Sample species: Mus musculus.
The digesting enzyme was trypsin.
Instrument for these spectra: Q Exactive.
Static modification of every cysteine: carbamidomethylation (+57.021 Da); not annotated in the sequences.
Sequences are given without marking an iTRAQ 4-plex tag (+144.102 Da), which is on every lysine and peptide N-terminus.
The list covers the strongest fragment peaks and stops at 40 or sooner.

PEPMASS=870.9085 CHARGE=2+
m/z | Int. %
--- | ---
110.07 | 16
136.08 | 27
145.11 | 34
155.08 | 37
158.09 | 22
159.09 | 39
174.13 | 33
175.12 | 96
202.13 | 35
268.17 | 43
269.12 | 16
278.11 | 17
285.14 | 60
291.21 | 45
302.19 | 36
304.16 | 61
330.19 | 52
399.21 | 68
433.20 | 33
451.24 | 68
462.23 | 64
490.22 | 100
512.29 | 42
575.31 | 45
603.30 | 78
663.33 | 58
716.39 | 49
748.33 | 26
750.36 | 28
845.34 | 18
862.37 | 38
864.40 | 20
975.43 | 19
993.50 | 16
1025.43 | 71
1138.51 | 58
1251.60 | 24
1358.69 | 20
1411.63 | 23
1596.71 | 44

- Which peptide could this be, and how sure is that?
  GQCLLYNWEEER
Probability correct: 99%
Alternative assignments: none in contention

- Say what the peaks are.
  175.12 [y1+], 304.16 [y2+], 433.20 [y3+], 748.33 [y5+], 862.37 [y6+], 1025.43 [y7+], 1138.51 [y8+], 1251.60 [y9+], 1411.63 [y10+], 202.13 [b1+], 330.19 [b2+], 490.22 [b3+], 603.30 [b4+], 716.39 [b5+], 993.50 [b7+], 158.09 [y1-NH3+], 845.34 [y6-NH3+], 174.13 [a1+], 302.19 [a2+], 462.23 [a3+], 575.31 [a4+], 278.11 [int YN], 136.08 [Y immonium], 159.09 [W immonium], 145.11 [tag ion]

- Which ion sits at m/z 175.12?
  Assignment for m/z 175.12: y1+, i.e. the last residue (R), charge 1+.

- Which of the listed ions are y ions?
  y1, y2, y3, y5, y6, y7, y8, y9 and y10.

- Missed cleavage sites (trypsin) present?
  Count: 0.

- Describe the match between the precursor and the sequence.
  With a calculated m/z of 870.9102, the error comes to -2.0 ppm.